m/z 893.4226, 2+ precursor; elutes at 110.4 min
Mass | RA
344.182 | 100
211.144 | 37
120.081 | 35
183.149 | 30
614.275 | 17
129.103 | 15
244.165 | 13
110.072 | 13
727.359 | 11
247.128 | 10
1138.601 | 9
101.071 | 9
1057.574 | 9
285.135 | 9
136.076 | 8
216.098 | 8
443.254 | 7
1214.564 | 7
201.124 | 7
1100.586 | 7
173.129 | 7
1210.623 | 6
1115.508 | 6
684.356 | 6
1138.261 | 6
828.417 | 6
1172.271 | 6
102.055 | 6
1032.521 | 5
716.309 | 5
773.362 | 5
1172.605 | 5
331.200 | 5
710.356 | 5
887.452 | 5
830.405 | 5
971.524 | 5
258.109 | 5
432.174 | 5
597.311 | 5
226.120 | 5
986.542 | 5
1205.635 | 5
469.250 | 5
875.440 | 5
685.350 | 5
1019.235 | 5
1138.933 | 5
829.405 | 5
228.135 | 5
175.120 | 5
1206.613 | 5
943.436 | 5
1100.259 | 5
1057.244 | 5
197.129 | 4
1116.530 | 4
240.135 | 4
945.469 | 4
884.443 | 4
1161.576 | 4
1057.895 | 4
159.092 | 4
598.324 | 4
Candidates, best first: {"DLQQEITDGDVEVPLD": 0.99}
Formula: C75H120N18O32; Precursor mass error: -0.5 ppm; Explained intensity: 32%; Cleavages seen: 8 of 15; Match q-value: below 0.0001
Ion assignments: 101.07 is imm Q | 102.06 is imm E | 201.12 is a2 | 247.13 is y2 | 344.18 is y3 | 443.25 is y4 | 614.28 is b5 | 727.36 is b6 | 828.42 is b7 | 943.44 is b8 | 1214.56 is b11

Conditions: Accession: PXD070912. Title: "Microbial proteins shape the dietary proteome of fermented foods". Experimental condition: material: tempeh; extract: SDS lysate, S-Trap tryptic peptides. Digestion enzyme: trypsin. Measured on Orbitrap Exploris 480 (HCD).